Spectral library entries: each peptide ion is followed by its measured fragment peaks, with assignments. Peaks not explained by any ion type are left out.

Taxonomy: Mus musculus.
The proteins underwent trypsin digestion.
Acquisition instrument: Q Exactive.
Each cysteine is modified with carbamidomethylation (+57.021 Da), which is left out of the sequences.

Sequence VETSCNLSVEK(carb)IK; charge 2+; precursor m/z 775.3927
129.102 12 y1-H2O+
130.086 14 y1-NH3+
133.043 9 imm C(cam)
147.113 16 y1+
201.123 64 a2+
229.118 83 b2+
260.196 10 y2+
330.165 17 b3+
431.297 13 y3+
560.338 17 y4+
746.438 100 y6+
859.531 14 y7+
973.564 45 y8+
1133.606 16 y9+
1220.626 14 y10+
1304.649 21 y11-NH3+
Match probability: 90%